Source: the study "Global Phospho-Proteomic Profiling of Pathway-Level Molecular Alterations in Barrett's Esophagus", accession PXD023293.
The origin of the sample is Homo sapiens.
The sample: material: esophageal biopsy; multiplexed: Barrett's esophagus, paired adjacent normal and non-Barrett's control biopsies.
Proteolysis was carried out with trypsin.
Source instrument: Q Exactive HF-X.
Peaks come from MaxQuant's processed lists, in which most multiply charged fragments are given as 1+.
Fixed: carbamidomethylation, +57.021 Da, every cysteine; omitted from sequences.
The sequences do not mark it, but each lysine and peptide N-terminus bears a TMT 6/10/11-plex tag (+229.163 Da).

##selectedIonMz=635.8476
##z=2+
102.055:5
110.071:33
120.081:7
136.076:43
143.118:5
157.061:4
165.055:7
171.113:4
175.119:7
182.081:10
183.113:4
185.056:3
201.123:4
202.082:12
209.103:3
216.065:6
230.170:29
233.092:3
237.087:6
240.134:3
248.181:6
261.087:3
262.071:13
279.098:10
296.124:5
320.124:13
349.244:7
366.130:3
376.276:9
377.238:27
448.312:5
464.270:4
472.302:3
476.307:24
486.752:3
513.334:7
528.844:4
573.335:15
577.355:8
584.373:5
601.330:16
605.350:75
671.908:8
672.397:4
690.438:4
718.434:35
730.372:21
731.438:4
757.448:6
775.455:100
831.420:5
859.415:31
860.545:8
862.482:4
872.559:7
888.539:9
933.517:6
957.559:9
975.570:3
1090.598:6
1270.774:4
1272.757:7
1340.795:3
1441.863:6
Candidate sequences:
1. FVELGLSNY: firm
Molecular formula: C57[13C]4H92N11[15N]O17; Monoisotopic mass: 1269.6808 Da; Mass error: -0.1 ppm; Explained intensity: 61%; Bond coverage: 8 of 8; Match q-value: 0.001; Order not shown by the fragments: none
Explained peaks: 102.055: immonium E, 120.081: immonium F, 136.076: immonium Y, 143.118: int LG-CO, 171.113: int LG, 182.081: y1, 183.113: int LS-H2O, 201.123: int LS, 202.082: int SN, 230.170: tag ion, 279.098: y2-NH3, 296.124: y2, 349.244: a1, 366.130: y3-NH3, 377.238: b1, 448.312: a2, 476.307: b2, 577.355: a3, 605.350: b3, 690.438: a4, 718.434: b4, 757.448: b5-H2O, 775.455: b5, 860.545: a6, 888.539: b6, 957.559: b7-H2O, 975.570: b7